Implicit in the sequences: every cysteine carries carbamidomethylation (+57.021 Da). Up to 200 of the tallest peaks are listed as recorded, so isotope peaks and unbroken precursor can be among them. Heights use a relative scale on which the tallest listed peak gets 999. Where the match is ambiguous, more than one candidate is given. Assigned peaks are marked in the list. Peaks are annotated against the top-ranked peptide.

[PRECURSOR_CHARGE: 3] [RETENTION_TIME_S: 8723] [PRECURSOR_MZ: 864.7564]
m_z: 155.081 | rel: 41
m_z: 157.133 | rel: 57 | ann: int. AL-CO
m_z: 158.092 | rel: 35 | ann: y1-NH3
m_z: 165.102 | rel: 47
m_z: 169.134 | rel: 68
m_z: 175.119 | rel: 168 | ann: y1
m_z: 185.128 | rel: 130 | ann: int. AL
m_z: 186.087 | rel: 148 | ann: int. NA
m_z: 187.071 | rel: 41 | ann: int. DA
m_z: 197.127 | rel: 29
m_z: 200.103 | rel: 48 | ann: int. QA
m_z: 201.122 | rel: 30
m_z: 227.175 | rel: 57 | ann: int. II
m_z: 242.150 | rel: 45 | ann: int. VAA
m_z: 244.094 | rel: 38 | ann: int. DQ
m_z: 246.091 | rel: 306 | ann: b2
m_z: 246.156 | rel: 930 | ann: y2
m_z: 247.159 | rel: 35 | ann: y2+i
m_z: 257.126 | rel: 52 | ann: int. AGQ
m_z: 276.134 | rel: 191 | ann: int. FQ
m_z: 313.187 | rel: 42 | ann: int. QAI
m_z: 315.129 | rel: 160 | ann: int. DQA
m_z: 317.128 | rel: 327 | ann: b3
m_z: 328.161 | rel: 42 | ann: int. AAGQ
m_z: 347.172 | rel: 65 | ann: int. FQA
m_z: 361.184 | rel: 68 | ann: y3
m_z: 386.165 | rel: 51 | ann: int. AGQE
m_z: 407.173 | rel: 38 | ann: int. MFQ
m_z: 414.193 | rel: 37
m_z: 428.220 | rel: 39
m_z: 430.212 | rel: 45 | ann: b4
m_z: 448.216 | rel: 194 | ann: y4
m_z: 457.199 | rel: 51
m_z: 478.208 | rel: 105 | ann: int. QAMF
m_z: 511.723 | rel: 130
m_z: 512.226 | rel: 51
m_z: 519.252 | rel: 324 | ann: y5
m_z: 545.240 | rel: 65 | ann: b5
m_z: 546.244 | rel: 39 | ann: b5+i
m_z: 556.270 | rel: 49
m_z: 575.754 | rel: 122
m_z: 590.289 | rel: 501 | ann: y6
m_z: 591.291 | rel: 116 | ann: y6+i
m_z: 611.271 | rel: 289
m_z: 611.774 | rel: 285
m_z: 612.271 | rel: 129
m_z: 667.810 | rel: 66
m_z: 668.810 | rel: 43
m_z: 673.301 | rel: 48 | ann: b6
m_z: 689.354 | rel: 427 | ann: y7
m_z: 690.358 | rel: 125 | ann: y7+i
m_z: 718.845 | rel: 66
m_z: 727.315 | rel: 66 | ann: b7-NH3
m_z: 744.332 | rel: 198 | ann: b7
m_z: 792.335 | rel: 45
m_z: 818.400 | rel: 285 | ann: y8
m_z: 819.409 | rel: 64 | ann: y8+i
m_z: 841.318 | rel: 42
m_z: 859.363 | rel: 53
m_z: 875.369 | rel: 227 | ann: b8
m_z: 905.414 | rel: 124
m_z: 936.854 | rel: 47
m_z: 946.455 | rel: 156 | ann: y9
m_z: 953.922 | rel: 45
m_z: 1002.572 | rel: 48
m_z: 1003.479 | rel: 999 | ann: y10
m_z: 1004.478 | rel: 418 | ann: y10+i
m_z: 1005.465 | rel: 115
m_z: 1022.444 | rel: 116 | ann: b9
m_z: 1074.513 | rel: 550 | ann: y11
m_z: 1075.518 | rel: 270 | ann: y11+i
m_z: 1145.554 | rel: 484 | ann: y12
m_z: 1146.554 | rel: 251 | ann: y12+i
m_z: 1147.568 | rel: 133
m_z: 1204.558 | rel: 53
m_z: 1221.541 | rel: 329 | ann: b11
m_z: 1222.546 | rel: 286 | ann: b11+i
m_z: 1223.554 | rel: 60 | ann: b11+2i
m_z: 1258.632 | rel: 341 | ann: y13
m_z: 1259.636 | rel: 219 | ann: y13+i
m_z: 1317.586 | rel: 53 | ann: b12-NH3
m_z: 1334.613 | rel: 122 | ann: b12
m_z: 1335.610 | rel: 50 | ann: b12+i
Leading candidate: MNALDQAMFQAIIAAGQEVAASDAR - almost certain, 99%
Molecular formula: C109H178N32O37S2 | Calculated mass: 2591.2472 Da | Matched intensity: 82% | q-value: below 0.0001 | From protein: Enoyl-CoA hydratase/isomerase family protein (SPO3025, Q5LP27) | Species: Ruegeria pomeroyi | Neutral mass: 2591.247 Da | Order taken from the database: M1-N2, Q10-A11

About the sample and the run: Species listed for the study: Alteromonas macleodii and Ruegeria pomeroyi DSS-3. Recorded for this sample: strain: DSS-3; material: cells; medium: acetate. Proteolysis was carried out with trypsin. What were the spectra measured on? Orbitrap Fusion.